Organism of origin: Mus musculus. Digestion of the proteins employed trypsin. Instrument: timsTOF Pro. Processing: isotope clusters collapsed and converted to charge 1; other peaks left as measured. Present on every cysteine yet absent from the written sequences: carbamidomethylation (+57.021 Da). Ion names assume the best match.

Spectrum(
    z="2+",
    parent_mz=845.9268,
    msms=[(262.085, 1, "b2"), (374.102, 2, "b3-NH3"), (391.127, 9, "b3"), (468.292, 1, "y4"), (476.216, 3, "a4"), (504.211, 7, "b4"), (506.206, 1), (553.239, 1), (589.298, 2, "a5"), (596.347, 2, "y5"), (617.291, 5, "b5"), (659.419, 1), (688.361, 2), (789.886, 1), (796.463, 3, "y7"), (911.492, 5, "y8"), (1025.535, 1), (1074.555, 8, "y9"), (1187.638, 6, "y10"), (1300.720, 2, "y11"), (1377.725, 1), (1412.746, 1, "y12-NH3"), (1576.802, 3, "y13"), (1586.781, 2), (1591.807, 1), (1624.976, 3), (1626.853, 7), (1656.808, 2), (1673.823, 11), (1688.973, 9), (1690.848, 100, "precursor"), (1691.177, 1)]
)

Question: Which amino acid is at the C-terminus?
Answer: Lysine (K)

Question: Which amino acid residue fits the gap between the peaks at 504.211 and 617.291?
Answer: The peaks are 113.080 apart, matching leucine or isoleucine (L/I) with residue mass 113.084.

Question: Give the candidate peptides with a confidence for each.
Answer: NM[Oxidation]EILYDSLQLAHK, probability 99%

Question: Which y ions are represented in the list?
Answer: y4, y5, y7, y8, y9, y10, y11 and y13.

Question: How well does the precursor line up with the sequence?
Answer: From the calculated m/z, 845.9271, an error of -0.3 ppm follows.

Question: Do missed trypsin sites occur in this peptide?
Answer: Missed cleavages: none.

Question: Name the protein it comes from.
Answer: DNA polymerase epsilon catalytic subunit A (Pole, Q9WVF7), residues 796 to 809; number of other genes with the same peptide: 1.